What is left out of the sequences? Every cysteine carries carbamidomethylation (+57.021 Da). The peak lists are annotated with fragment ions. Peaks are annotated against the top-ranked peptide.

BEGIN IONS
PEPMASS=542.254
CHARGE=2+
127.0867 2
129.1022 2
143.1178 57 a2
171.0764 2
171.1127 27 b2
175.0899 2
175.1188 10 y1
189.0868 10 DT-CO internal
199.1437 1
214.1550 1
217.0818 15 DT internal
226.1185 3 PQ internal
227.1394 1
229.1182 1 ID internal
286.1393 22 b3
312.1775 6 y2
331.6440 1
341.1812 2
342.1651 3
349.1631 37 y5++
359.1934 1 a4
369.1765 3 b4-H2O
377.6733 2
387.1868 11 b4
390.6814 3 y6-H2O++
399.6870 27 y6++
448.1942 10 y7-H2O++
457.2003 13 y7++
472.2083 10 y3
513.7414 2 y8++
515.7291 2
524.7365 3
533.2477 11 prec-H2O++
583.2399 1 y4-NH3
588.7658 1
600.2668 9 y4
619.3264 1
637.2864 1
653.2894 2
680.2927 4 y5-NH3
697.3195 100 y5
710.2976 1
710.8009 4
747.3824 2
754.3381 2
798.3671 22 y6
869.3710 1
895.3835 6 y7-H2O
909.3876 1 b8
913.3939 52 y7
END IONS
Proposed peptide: GIDTPQCHR - 99%
Modifications: only the fixed ones
Elemental formula: C43H70N16O15S
Calculated mass: 1082.4927 Da
Matched intensity: 92%
Bond coverage: 8 of 8
Residues the ladder does not order: none

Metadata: Species of origin: Homo sapiens. The sample: material: laser-microdissected glomeruli from FFPE kidney allograft biopsy. Digestion of the proteins employed trypsin. Spectrometer: Orbitrap Fusion Lumos.